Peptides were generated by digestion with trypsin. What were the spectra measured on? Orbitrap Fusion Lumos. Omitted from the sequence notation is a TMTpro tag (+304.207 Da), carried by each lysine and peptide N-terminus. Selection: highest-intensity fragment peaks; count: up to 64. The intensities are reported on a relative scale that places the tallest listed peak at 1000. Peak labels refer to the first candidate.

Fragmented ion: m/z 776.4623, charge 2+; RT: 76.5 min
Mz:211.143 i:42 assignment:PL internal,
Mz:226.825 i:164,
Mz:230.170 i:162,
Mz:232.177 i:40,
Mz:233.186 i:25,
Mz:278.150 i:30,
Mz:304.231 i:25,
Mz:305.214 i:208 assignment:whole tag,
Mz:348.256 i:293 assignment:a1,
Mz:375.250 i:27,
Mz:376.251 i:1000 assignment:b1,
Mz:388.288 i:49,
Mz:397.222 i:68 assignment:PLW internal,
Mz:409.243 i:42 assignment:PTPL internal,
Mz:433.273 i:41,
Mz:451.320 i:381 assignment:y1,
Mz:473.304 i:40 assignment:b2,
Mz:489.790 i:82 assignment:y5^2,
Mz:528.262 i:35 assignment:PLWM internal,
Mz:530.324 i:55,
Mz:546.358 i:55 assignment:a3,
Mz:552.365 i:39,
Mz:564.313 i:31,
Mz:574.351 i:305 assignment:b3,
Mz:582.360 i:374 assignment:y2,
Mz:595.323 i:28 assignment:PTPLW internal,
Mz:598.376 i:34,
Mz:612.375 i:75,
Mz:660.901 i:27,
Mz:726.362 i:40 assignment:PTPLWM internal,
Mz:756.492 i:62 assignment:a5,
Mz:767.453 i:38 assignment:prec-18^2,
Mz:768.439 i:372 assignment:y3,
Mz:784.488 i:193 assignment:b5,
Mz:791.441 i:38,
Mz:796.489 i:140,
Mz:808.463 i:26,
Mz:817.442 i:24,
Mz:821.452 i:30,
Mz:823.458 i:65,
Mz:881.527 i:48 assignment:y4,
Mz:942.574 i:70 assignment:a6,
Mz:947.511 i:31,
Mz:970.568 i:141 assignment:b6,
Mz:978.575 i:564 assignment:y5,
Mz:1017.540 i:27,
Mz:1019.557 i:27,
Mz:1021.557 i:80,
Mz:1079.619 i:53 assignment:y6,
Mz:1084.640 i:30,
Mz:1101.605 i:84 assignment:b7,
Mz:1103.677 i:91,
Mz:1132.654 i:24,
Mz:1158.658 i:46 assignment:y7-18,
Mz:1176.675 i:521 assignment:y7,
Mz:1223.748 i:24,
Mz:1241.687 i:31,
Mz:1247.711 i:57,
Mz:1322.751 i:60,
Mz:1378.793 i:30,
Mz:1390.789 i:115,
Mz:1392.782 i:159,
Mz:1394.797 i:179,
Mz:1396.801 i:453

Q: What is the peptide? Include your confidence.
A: APTPLWMK, 99%
Likely interfering peptide: QMLNKPPLPFTK [z=3] - y2 (552.365) | b2 (564.313) | b4 (791.441) | y4 (796.489) | y7 (1103.677) | b5 (1223.748)